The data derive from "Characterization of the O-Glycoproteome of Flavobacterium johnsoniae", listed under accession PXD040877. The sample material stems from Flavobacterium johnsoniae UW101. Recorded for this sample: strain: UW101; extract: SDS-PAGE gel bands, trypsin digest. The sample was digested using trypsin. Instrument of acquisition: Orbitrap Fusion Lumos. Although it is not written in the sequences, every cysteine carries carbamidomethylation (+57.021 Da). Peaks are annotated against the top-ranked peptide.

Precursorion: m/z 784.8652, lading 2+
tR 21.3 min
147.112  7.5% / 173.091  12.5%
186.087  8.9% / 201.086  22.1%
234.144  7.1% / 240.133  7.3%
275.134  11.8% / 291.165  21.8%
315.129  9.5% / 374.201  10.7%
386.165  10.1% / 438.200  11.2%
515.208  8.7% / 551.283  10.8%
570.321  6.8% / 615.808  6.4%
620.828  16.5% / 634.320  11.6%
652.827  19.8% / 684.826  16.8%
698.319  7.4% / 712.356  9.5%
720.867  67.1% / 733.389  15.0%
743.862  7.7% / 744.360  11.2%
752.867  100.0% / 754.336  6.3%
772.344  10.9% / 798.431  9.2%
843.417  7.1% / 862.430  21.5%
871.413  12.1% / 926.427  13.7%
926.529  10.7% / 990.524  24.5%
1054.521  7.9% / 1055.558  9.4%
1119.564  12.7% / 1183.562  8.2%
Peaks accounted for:
147.112 y1 +K
234.144 y2 +S
291.165 y3 +G
438.200 y4 +M(ox)
551.283 y5 +L
698.319 y6 +M(ox)
926.427 y8 +EV
1054.521 y9 +K
1183.562 y10 +E
684.826 y12++ +GQ
201.086 b2 +AE
386.165 b4 +GQ
515.208 b5 +E
772.344 b7 +KE
871.413 b8 +V
374.201 y4-CH4SO
634.320 y6-CH4SO
733.389 y7-CH4SO
862.430 y8-CH4SO
990.524 y9-CH4SO
1119.564 y10-CH4SO
652.827 y12-CH4SO++
754.336 b7-H2O
173.091 a2
843.417 a8
752.867 parent-CH4SO++
315.129 int EGQ
Ranking:
#1 AEGQEKEVM(ox)LM(ox)GSK (confident, 99%)
Calculated monoisotopic mass: 1567.7222 Da | Backbone bonds with an ion: 11 of 13 | Source protein: Cytochrome c assembly protein (Fjoh_2951, A5FFP0) | Organism: Flavobacterium johnsoniae | Precursor neutral mass: 1567.716 Da